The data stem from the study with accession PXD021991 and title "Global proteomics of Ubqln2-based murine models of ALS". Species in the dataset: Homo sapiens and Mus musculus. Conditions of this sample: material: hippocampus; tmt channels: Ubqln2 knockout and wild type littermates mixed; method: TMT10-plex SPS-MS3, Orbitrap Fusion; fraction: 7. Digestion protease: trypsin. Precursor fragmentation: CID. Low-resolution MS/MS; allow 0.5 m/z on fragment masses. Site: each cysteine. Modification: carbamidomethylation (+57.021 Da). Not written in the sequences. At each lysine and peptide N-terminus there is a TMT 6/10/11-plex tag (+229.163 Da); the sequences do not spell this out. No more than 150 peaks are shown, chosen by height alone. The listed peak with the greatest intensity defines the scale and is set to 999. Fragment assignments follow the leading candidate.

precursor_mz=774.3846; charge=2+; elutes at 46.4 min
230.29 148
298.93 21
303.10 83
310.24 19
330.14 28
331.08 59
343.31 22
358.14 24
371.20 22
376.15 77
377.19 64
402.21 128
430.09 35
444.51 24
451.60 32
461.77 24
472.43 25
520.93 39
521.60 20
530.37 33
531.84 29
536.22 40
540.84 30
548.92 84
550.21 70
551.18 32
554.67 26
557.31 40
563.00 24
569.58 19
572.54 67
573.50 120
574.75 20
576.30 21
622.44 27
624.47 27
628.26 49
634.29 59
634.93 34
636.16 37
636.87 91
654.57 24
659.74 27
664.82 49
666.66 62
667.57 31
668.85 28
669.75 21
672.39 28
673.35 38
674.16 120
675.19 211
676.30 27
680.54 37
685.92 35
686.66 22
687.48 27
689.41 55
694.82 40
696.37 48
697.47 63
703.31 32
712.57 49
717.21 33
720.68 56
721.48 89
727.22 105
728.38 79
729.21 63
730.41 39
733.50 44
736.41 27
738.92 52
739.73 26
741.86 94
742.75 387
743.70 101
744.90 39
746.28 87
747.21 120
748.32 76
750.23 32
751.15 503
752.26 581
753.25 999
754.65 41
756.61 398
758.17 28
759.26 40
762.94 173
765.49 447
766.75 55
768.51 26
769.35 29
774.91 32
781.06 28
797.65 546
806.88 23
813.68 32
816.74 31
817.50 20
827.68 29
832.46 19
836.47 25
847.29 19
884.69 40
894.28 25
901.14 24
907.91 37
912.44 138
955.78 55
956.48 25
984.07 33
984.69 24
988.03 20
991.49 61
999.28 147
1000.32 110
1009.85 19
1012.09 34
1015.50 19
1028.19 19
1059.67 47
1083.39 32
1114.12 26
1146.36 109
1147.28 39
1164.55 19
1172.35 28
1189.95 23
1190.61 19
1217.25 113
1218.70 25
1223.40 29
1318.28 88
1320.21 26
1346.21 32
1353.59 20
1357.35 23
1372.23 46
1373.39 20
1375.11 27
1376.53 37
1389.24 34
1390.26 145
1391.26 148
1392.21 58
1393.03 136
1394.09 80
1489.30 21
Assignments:
797.65: y4
751.15: b5
765.49: prec-H2O 2+
999.28: y6
912.44: y5
402.21: b2
573.50: y7 2+
1217.25: y8
1000.32: y6 isotope
1146.36: y7
548.92: b3
303.10: a1
376.15: y1
331.08: b1
536.22: y2
1147.28: y7 isotope
636.16: b4
1172.35: b8
358.14: y1-H2O
Candidate: TAFSDCTCK - confident
Modified residues: only the fixed ones | Molecular formula: C59[13C]8H108N14[15N]2O21S2 | Precursor mass error: +1.4 ppm | Intensity explained: 26% | Cleavages seen: 7 of 8 | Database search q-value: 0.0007 | From protein: ADP-ribosylation factor-related protein 1 (Arfrp1, Q8BXL7) | Organism: Mus musculus | Order not fixed by the main ion series: C6-T7